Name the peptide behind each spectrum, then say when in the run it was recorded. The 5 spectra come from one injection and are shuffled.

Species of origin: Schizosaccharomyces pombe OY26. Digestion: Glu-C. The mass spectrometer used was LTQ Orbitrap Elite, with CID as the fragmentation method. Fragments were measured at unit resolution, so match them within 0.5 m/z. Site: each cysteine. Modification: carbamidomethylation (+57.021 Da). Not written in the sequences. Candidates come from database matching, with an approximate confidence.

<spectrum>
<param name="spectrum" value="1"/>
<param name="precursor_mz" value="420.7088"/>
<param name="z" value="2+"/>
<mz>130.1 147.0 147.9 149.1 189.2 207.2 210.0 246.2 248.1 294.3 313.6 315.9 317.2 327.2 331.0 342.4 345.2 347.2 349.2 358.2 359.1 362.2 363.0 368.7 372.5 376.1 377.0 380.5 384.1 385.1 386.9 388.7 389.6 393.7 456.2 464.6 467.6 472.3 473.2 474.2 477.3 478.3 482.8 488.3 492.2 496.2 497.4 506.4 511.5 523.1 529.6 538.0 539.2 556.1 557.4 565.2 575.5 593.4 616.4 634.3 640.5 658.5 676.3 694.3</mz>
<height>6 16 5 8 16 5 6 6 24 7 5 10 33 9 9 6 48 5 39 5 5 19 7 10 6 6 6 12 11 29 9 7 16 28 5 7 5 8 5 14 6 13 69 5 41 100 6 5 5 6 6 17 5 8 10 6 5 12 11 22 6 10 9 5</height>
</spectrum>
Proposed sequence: STGVFTTQ
Estimated probability: 0.99
Peak annotations:
130.1: y1-17
147.0: y1
189.2: b2
246.2: b3
248.1: y2
327.2: b4-18
345.2: b4
349.2: y3
474.2: b5-18
492.2: b5
496.2: y4
497.4: y4 iso1
593.4: b6
634.3: y6-18
676.3: b7-18
694.3: b7
RT: 65.1 min

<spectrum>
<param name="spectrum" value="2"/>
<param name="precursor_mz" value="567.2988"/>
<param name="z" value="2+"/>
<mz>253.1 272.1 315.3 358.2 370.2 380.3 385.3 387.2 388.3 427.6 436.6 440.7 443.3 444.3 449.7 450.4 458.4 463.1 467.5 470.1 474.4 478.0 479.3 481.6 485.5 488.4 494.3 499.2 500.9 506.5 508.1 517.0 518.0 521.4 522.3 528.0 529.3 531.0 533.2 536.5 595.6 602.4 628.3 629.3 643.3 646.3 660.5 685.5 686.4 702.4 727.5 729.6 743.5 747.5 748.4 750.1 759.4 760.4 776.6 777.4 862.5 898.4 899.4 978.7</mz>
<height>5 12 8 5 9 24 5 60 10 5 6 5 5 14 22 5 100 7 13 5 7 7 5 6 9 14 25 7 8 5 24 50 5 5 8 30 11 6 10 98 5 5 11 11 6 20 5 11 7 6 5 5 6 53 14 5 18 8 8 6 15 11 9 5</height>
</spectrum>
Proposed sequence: RDDSATLRVT
Estimated probability: 0.99
Peak annotations:
272.1: b2
358.2: y3-17
370.2: b3-17
380.3: b7^2+
387.2: b3
388.3: b3 iso1
458.4: b8^2+
488.4: y4
628.3: b6-18
629.3: b6-17
646.3: b6
660.5: y6
747.5: y7
748.4: y7 iso1
759.4: b7
760.4: b7 iso1
862.5: y8
898.4: b8-17
RT: 45.0 min

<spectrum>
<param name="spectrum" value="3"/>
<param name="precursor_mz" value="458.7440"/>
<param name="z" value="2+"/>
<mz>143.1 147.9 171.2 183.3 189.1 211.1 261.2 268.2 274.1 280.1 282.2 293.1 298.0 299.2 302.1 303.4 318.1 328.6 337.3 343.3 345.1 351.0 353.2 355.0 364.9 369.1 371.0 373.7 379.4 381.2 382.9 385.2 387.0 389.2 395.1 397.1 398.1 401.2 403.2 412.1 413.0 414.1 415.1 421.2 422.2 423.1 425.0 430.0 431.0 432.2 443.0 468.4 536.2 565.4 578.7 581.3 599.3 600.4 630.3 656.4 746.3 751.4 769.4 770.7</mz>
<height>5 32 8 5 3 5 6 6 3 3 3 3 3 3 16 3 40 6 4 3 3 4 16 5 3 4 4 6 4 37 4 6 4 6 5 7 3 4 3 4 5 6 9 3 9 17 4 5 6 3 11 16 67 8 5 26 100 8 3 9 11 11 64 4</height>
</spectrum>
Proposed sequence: VAPLSMGIE
Estimated probability: 0.99
Peak annotations:
143.1: a2
147.9: y1
171.2: b2
261.2: y2
268.2: b3
318.1: y3
381.2: b4
468.4: b5
536.2: y5
581.3: b6-18
599.3: b6
600.4: b6 iso1
656.4: b7
746.3: y7
751.4: b8-18
769.4: b8
RT: 95.2 min

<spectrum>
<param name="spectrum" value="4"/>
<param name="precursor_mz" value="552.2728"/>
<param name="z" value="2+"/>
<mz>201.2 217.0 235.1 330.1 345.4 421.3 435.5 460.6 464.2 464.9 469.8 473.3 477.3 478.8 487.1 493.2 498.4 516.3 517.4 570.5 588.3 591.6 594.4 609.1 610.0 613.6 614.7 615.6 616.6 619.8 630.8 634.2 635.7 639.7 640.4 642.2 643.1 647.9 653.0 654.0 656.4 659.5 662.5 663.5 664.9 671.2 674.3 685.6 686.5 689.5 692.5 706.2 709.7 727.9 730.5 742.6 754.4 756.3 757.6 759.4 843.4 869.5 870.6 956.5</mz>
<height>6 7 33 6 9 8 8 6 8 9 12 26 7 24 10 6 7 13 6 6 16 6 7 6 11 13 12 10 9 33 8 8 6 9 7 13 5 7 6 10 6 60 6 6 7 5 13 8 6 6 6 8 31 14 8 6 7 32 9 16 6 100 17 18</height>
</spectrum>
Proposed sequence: TGWKDPALSE
Estimated probability: 0.99
Peak annotations:
217.0: y2-18
235.1: y2
330.1: y3-18
473.3: b4
478.8: b9^2+
498.4: y5-18
516.3: y5
517.4: y5 iso1
588.3: b5
756.3: b7
759.4: y7
869.5: b8
870.6: b8 iso1
956.5: b9
RT: 67.0 min

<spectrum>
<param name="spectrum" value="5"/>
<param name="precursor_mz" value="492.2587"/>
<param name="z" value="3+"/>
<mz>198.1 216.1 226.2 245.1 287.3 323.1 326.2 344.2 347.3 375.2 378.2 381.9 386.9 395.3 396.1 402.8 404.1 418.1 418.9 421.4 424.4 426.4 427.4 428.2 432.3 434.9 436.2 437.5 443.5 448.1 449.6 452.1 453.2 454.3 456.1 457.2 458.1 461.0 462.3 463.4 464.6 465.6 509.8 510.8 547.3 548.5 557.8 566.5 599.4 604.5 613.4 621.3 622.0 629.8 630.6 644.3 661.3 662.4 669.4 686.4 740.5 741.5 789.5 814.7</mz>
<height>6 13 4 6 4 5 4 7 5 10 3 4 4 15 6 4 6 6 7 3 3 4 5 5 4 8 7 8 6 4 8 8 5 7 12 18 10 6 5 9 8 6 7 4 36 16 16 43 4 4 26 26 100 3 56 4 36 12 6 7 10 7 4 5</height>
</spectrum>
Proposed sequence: SKQLNDKNATARE
Estimated probability: 0.99
Peak annotations:
216.1: b2
326.2: b3-18
344.2: b3
375.2: y3
395.3: y7^2+
457.2: b4
463.4: y12^3+
509.8: y9^2+
547.3: y5
548.5: y5 iso1
557.8: y10-17^2+ or y10-18^2+
566.5: y10^2+
621.3: y11-18^2+
630.6: y11^2+
661.3: y6
662.4: y6 iso1
686.4: b6
789.5: y7
RT: 28.3 min